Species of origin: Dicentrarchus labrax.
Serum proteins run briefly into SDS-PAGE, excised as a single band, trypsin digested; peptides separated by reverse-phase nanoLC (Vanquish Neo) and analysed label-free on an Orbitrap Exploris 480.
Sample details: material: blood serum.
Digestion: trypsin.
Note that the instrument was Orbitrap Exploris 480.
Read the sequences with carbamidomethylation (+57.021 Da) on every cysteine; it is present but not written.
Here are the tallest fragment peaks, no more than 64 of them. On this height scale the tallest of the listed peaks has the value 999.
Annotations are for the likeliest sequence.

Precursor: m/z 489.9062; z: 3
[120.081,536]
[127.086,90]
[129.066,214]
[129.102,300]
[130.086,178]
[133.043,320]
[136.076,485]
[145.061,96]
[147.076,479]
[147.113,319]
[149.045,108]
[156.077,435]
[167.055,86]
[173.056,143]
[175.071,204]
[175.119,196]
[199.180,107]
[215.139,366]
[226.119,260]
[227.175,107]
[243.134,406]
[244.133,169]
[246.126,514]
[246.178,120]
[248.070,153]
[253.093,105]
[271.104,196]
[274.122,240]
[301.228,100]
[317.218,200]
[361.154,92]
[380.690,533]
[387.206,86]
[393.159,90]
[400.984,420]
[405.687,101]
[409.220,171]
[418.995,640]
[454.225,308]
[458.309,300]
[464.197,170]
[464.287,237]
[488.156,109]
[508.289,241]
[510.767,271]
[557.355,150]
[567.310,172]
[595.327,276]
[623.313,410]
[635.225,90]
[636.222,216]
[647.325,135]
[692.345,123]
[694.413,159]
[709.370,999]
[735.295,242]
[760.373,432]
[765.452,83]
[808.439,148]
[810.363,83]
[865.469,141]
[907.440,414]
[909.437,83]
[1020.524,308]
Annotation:
mz,ion
120.081,Imm-F
133.043,Imm-C(cam)
147.076,a(2)
175.071,b(2)
175.119,y(1)
361.154,int SCI
380.690,y(6)++
387.206,int CIL
409.220,y(3)
454.225,y(7)++
508.289,y(4)
510.767,y(8)++
567.310,y(9)++
623.313,y(5)
647.325,y(10)++
760.373,y(6)
907.440,y(7)
1020.524,y(8)
Putative peptide: SSCILFHDVFSR (prob. 99%)
Formula: C65H98N18O19S
Calculated mass: 1466.6976 Da
Mass error: -0.6 ppm
Matched intensity: 34%
Cleavages seen: 9 of 11
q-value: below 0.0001
Protein: Multiple inositol polyphosphate phosphatase 1 (minpp1a, A0A8P4GAS6)
Organism: Dicentrarchus labrax